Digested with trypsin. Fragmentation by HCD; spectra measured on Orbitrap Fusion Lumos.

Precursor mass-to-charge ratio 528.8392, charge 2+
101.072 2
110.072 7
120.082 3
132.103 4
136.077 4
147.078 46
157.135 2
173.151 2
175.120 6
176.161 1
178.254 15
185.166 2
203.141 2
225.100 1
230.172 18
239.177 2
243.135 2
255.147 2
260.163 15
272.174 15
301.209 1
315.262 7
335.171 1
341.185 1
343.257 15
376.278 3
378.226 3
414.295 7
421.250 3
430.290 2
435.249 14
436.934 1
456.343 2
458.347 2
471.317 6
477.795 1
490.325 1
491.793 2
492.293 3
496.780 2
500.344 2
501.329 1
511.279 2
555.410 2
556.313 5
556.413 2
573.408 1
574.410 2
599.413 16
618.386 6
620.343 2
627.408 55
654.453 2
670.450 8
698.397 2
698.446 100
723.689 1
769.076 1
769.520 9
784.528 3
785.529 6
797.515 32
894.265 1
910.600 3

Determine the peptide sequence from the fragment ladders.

Taking the precursor at m/z 528.8392 with its charge of 2+, we get a neutral mass of 1055.664 Da.

The b ions, taken from the N-terminus, build up from a proton (1.007):
b1 343.257: +342.250 = L/I with the terminal +229.16
b2 414.295: +71.038 = A
b3 471.317: +57.022 = G
b? 627.408: +156.091 = possibly R, or G + V
b? 698.446: +71.038 = A
b? 797.515: +99.069 = V
b? 910.600: +113.085 = L/I
MH+ - H2O - last b ion: 128.06 = Q

What the steps support is (+229.16)-LAG[156.091]AVLQ; they leave the rest open. Mass does not tell L from I, so L stands for either.

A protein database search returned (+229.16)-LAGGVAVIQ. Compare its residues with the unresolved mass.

156.091 Da is GV, whose residues add up to 156.090.
The peptide's calculated mass is 1055.654 Da.

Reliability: 0.99
Peak assignments:
mz,ion
698.446,b6
627.408,b5
147.078,y1
797.515,b7
230.172,intact tag
599.413,a5
343.257,b1
260.163,y2
769.520,a7
670.450,a6
414.295,b2
315.262,a1
471.317,b3
910.600,b8
101.072,immonium Q
243.135,y2-17